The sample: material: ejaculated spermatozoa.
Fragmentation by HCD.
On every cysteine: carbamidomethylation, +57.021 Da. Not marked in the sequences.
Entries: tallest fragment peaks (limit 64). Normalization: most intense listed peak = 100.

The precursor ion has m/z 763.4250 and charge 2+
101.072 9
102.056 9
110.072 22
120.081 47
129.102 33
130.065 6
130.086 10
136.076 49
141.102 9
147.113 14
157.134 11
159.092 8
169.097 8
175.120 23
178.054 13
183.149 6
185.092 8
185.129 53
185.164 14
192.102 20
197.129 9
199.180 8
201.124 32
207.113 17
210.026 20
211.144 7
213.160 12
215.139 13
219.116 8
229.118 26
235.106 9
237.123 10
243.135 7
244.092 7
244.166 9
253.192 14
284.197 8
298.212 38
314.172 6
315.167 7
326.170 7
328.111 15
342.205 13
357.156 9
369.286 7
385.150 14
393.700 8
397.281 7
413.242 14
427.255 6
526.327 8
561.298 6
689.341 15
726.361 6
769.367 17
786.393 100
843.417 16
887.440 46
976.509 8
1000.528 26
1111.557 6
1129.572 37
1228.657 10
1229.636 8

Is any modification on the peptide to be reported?
None.

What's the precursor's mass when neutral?
1524.835 Da, the result of (m/z minus 1.00728) times 2.

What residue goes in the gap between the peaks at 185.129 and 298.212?
The gap equals 113.083 and corresponds to leucine or isoleucine (L/I), which has a residue mass of 113.084.

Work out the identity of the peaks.
175.120: y1 +R; 689.341: y6; 786.393: y7 +P; 393.700: y7(2+); 887.440: y8 +T; 1000.528: y9 +I; 1129.572: y10 +E; 185.129: b2 +IA; 298.212: b3 +L; 397.281: b4 +V; 526.327: b5 +E; 769.367: y7-NH3; 1111.557: y10-H2O; 157.134: a2; 369.286: a4; 284.197: int ALV; 342.205: int LVE; 413.242: int ALVE; 102.056: immonium E

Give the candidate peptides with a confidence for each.
IALVEITPPISCGR (high)

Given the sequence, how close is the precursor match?
The calculated m/z equals 763.4240; accordingly, the error equals +1.3 ppm.

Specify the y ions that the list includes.
y1, y6, y7, y8, y9 and y10.